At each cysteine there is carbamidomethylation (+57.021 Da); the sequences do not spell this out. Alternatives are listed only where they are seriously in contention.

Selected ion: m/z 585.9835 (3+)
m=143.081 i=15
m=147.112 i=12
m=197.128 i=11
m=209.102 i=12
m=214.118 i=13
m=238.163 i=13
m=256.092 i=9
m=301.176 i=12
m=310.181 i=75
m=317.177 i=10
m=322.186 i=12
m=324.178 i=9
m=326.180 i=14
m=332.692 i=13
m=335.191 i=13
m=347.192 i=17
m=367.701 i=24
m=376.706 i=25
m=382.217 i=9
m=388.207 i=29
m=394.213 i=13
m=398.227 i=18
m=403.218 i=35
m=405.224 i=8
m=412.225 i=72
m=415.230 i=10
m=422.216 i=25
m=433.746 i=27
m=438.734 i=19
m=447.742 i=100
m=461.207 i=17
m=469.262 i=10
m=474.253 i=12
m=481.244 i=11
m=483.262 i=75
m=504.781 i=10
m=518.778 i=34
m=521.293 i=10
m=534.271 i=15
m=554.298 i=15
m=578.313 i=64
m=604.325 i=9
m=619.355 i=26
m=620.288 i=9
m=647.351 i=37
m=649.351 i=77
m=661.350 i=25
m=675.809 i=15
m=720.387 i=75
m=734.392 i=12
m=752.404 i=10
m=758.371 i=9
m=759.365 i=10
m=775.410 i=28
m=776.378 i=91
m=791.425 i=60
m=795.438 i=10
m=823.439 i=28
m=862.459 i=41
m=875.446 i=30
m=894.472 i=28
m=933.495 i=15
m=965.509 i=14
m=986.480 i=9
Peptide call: PQRAPTTAAAAAAGVSSTK
Chance of being right: 99%
Precursor error: +0.7 ppm; Intensity explained: 57%; Cleavages seen: 12 of 18; From protein: Melanoma-associated antigen B2 (MAGEB2, O15479); Position in protein: 62-80; Species: Homo sapiens; Neutral mass: 1754.929 Da; Order not fixed by the main ion series: P1-R3, A4-T6, V15-S16, S17-T18
Interpreted peaks: 143.081 is internal AA | 147.112 is y1 | 214.118 is internal AAA | 317.177 is y3-H2O | 326.180 is b6++ | 335.191 is y3 | 367.701 is b7-H2O++ | 376.706 is b7++ | 382.217 is b3 | 403.218 is b8-H2O++ | 412.225 is b8++ | 438.734 is b9-H2O++ | 447.742 is b9++ | 474.253 is b10-H2O++ | 483.262 is b10++ | 518.778 is b11++ | 521.293 is y5 | 554.298 is b12++ | 578.313 is y6 | 649.351 is y7 | 720.387 is y8 | 734.392 is b7-H2O | 752.404 is b7 | 791.425 is y9 | 823.439 is b8 | 862.459 is y10 | 894.472 is b9 | 933.495 is y11 | 965.509 is b10

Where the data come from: In terms of species, the sample is from Homo sapiens. Conditions of this sample: strain: U2OS; material: whole cell lysate; method: SILAC (light vs heavy arginine), Q Exactive Top10 DDA. Fragmented by HCD.